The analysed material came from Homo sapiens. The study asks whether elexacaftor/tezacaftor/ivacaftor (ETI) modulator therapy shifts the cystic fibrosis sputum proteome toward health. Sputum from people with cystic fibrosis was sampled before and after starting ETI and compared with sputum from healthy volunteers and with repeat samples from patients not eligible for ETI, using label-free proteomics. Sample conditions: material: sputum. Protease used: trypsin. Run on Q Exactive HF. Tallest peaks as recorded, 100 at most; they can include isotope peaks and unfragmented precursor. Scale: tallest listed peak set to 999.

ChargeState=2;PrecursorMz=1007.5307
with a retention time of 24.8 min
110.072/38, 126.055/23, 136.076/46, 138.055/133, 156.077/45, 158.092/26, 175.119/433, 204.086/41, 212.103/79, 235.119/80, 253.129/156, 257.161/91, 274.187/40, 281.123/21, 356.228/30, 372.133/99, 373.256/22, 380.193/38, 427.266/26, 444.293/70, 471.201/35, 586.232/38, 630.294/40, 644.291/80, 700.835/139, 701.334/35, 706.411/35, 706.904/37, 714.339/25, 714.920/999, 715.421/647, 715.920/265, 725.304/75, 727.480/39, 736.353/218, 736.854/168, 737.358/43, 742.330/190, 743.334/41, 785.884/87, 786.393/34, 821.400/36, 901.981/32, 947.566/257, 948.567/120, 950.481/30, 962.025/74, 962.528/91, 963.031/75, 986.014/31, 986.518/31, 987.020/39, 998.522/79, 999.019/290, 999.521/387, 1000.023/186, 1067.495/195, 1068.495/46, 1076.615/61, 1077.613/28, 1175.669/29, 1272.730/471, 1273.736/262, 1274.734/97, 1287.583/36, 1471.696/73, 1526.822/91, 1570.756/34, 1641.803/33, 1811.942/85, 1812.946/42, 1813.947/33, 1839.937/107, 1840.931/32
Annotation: 175.12 is y1, 274.19 is y2, 373.26 is y3, 444.29 is y4, 727.48 is y7, 947.57 is y9, 1076.62 is y10, 1175.67 is y11, 1272.73 is y12, 714.92 is y13(2+), 901.98 is y16(2+), 212.10 is b2, 372.13 is b3, 471.20 is b4, 586.23 is b5, 742.33 is b6, 1067.50 is b9, 1287.58 is b11, 644.29 is b11(2+), 700.84 is b12(2+), 1471.70 is b13, 736.35 is b13(2+), 1570.76 is b14, 785.88 is b14(2+), 1641.80 is b15, 821.40 is b15(2+), 1839.94 is b17, 158.09 is y1-NH3, 257.16 is y2-NH3, 356.23 is y3-NH3, 427.27 is y4-NH3, 706.41 is y13-NH3(2+), 1526.82 is y14-NH3, 950.48 is y17-NH3(2+), 725.30 is b6-NH3, 714.34 is a6, 1811.94 is a17, 998.52 is prec-H2O(2+), 999.02 is prec-NH3(2+), 136.08 is immonium Y, 701.33 is b12(2+) iso1, 715.42 is y13(2+) iso1, 715.92 is y13(2+) iso2, 736.85 is b13(2+) iso1, 737.36 is b13(2+) iso2, 743.33 is b6 iso1, 786.39 is b14(2+) iso1, 948.57 is y9 iso1, 999.52 is prec-NH3(2+) iso1, 1000.02 is prec-NH3(2+) iso2, 1068.50 is b9 iso1, 1077.61 is y10 iso1, 1273.74 is y12 iso1, 1274.73 is y12 iso2, 1812.95 is a17 iso1, 1813.95 is a17 iso2, 1840.93 is b17 iso1
Sequence: PNC(cam)VDRPVEGYLAVAVVR
Probability correct: 0.99
Molecular formula: C88H144N26O26S
Precursor error: +0.1 ppm
Bonds covered: 15 of 17
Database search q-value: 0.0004